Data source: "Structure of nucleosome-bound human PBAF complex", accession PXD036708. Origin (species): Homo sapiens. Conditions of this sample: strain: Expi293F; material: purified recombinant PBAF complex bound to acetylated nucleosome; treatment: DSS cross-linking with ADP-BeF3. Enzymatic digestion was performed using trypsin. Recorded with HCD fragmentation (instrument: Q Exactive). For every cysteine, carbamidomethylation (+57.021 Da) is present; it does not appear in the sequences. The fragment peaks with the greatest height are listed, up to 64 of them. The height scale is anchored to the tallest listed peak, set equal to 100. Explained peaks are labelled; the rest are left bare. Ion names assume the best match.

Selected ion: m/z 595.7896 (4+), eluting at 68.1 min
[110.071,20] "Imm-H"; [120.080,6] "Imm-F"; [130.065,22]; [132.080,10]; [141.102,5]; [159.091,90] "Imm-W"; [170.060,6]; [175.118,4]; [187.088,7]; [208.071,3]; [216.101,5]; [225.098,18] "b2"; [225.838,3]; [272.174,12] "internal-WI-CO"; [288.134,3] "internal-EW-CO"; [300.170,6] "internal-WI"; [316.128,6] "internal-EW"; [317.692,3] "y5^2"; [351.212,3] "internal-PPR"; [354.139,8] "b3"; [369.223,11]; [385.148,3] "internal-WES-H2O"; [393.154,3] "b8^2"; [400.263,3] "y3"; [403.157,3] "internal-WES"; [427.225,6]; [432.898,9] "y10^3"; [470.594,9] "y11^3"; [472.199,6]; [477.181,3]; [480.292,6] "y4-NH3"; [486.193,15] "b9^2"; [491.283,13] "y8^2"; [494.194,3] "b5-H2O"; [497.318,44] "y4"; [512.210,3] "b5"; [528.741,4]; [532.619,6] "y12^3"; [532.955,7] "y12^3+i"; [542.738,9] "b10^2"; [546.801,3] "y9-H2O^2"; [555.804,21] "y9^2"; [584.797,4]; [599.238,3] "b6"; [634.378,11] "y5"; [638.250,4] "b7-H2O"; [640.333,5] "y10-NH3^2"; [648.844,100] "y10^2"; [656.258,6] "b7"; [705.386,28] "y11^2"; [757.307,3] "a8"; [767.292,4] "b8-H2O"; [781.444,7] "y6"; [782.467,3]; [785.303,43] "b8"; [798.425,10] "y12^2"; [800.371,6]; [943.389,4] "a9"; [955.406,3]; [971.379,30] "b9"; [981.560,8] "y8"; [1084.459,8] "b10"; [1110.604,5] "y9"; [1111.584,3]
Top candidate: SHEGTSGEWIWESLFHPPRK
Certainty: 0.99
Elemental formula: C109H154N30O31
Monoisotopic mass: 2379.1396 Da
Precursor error: -4.3 ppm
Cleavages seen: 14 of 19
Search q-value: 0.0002
Source protein: AT-rich interactive domain-containing protein 2 (ARID2, Q68CP9)
Location: 256-275
Precursor neutral mass: 2379.129 Da